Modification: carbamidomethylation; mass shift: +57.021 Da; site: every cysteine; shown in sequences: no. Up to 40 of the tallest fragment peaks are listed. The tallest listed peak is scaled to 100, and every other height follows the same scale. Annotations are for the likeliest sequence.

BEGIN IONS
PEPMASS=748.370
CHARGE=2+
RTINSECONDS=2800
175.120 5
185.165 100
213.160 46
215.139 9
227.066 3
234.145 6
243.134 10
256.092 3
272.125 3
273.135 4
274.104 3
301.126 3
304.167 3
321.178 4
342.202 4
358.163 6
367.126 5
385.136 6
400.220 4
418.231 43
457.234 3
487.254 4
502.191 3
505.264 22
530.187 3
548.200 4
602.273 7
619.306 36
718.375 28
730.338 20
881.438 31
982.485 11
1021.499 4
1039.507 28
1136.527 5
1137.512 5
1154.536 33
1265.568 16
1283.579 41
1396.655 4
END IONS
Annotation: a2+ = 185.165, b2+ = 213.160, LE-CO internal = 215.139, y2+ = 234.145, LE internal = 243.134, DGT-H2O internal = 256.092, SPS internal = 272.125, DGT internal = 274.104, y3+ = 321.178, b3+ = 342.202, LED internal = 358.163, y4-H2O+ = 400.220, y4+ = 418.231, b4+ = 457.234, y5-H2O+ = 487.254, y5+ = 505.264, y6+ = 619.306, y7+ = 718.375, y8+ = 881.438, y9+ = 982.485, y10-H2O+ = 1021.499, y10+ = 1039.507, y11-H2O+ = 1136.527, y11-NH3+ = 1137.512, y11+ = 1154.536, y12-H2O+ = 1265.568, y12+ = 1283.579, y13+ = 1396.655
Proposed peptide: VLEDGTYVNSPSSK
ID confidence: 99%
Competing matches: none close
Modified residues: none
Formula: C64H102N16O25
Calculated mass: 1494.7202 Da
Matched intensity: 88%
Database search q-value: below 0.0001
From protein: Acyl-coenzyme A oxidase (101744675, A0A8R2AUI4)
Protein's organism: Bombyx mori
Order not shown by the fragments: S13-K14

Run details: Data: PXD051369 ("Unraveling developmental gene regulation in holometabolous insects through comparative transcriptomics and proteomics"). Taxonomy: Bombyx mori. Recorded for this sample: material: whole animal; time: pupa, day 3 post-pupation; stage: pupa. The proteins underwent trypsin digestion. Instrument: Orbitrap Exploris 480 (fragmentation by HCD).